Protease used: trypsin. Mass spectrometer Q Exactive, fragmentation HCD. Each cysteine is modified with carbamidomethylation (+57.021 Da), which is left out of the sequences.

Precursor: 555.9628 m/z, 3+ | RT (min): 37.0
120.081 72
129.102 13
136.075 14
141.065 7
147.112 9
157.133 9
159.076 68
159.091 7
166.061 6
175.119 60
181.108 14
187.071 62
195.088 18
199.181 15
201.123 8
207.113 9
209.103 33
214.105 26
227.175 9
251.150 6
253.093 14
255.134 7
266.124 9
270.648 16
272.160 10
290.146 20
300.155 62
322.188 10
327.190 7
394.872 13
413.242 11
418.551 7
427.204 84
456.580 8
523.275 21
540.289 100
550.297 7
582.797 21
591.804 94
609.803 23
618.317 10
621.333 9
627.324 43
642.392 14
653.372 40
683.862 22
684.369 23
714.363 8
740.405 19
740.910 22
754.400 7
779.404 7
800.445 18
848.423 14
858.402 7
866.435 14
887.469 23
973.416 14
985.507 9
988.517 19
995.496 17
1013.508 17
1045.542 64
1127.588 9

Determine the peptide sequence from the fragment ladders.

The neutral mass calculated from the precursor m/z 555.9628 and charge 3+ is 1664.867 Da.

Beginning at water plus a proton (19.018), read the y ions from the C-terminus:
y1 175.119: +156.101 = R
y2 290.146: +115.027 = D
y3 427.204: +137.058 = H
y4 540.289: +113.085 = L/I
y5 653.372: +113.083 = L/I
y6 800.445: +147.073 = F
y7 887.469: +87.024 = S
y8 988.517: +101.048 = T
y9 1045.542: +57.025 = G
Final y -> MH+: 620.33 = an unread stretch

b series read N-terminus first; origin at a proton (1.007):
b? 187.071: +186.064 = a gap that fits W, or A + D, or E + G (order open)
b? 300.155: +113.084 = L/I
b? 413.242: +113.087 = L/I
b? 621.333: +208.091 = a gap that fits A + H (order open)
b? 779.404: +158.071 = a gap that fits A + S, or G + T (order open)
b? 866.435: +87.031 = S
b? 1013.508: +147.073 = F

So far the sequence reads {186.064}LL{208.091}GTSFLLHDR, with masses in place of the unread parts. L = Leu or Ile.

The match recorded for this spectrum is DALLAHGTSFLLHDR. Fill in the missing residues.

- DA: calculated 186.064, observed 186.064
- AH: calculated 208.096, observed 208.091
Whole peptide: calculated 1664.863 Da, measured 1664.867.

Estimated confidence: 99%
Peak assignments: 120.081 (F immonium), 159.076 (a(2)), 175.119 (y(1)), 181.108 (internal AH-CO), 187.071 (b(2)), 195.088 (internal HG), 199.181 (internal LL-CO), 209.103 (internal AH), 214.105 (y(3)²⁺), 227.175 (internal LL), 251.150 (internal LH), 253.093 (internal HD), 266.124 (internal AHG), 270.648 (y(4)²⁺), 272.160 (a(3)), 290.146 (y(2)), 300.155 (b(3)), 322.188 (internal LAH), 327.190 (y(5)²⁺), 413.242 (b(4)), 427.204 (y(3)), 523.275 (y(9)²⁺), 540.289 (y(4)), 582.797 (y(10)-H2O²⁺), 591.804 (y(10)²⁺), 618.317 (y(11)-H2O²⁺), 621.333 (b(6)), 627.324 (y(11)²⁺), 653.372 (y(5)), 683.862 (y(12)²⁺), 684.369 (y(12)²⁺ iso1), 740.405 (y(13)²⁺), 740.910 (y(13)²⁺ iso1), 779.404 (b(8)), 800.445 (y(6)), 848.423 (b(9)-H2O), 866.435 (b(9)), 887.469 (y(7)), 985.507 (a(10)), 988.517 (y(8)), 995.496 (b(10)-H2O), 1013.508 (b(10)), 1045.542 (y(9))